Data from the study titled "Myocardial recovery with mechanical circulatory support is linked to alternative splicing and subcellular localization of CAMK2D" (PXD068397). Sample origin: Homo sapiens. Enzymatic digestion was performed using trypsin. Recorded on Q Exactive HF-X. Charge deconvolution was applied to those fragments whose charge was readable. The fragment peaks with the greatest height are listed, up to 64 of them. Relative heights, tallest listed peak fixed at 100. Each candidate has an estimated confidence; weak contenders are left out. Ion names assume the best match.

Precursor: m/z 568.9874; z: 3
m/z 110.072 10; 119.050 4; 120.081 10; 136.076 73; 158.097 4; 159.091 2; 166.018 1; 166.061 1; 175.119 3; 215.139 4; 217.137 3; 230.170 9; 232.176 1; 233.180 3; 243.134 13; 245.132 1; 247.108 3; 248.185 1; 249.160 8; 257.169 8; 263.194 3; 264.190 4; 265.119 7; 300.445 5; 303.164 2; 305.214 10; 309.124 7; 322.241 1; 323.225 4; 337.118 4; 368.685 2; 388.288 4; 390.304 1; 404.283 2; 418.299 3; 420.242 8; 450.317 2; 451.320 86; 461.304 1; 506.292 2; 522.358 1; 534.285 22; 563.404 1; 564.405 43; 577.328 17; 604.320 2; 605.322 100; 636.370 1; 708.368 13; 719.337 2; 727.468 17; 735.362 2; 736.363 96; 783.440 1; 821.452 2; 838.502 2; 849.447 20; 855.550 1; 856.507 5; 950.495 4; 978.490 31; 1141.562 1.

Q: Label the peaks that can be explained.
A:
451.320,y_1
564.405,y_2
727.468,y_3
856.507,y_4
420.242,b_1
534.285,b_2
605.322,b_3
736.363,b_4
849.447,b_5
978.490,b_6
1141.562,b_7
838.502,y_4-H2O
719.337,b_4-NH3
506.292,a_2
577.328,a_3
708.368,a_4
821.452,a_5
950.495,a_6
215.139,int LE-CO
217.137,int ML-CO
243.134,int LE
245.132,int ML
136.076,imm. Y
305.214,tag ion

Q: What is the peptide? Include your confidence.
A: [TMTpro]-DNAMLEYLK[TMTpro]
Reliability: 0.99

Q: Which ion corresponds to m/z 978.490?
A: m/z 978.490: b_6, the first 6 residues (DNAMLE), charge 1+.